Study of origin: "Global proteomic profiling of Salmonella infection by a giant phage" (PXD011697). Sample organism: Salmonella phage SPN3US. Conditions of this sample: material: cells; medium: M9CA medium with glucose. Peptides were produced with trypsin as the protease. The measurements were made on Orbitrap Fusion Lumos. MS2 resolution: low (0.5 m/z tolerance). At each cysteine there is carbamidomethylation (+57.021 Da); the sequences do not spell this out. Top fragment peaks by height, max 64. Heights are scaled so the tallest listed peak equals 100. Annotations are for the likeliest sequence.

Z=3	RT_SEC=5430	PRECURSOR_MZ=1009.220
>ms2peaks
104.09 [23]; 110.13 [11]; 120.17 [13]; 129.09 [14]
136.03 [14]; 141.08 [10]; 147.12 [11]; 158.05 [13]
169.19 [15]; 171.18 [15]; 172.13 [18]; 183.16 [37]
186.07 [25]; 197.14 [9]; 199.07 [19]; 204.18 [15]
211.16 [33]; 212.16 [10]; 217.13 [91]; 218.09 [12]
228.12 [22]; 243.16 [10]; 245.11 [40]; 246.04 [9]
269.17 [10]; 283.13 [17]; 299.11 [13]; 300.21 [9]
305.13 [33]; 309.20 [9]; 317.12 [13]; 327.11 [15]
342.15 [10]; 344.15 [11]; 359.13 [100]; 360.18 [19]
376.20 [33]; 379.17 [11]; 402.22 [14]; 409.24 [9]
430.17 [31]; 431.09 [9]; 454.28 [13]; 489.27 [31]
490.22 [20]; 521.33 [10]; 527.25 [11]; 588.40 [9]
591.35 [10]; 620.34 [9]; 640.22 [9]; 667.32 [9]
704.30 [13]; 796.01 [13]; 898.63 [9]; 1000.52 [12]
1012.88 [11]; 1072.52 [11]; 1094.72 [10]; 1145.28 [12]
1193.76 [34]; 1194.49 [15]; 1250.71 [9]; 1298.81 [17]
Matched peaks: immonium M = 104.09; y_1-H2O = 129.09; immonium Y = 136.03; y_1 = 147.12; y_2-H2O = 186.07; y_2 = 204.18; a_2 = 217.13; b_2 = 245.11; y_3 = 305.13; b_3-NH3 = 342.15; b_3 = 359.13; b_3 isotope = 360.18; y_4 = 376.20; a_4 or y_8 2+ = 402.22; b_4 = 430.17; b_4 isotope = 431.09; y_5 = 489.27; b_5 = 527.25; y_6 = 588.40; b_6 = 640.22; y_17 2+ = 898.63; y_20 2+ = 1094.72; y_21 2+ = 1145.28; y_22 2+ = 1193.76; y_24 2+ = 1298.81
Possible peptides:
1) MINAPLPTYQTLIVRPGDLEQSVLATGK (almost certain, 99%)
PTMs: none; Bond coverage: 14 of 27; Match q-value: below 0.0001; Measured neutral mass: 3024.638 Da; Residues whose order the peaks leave open: M1-I2, Y9-T11, L12-S22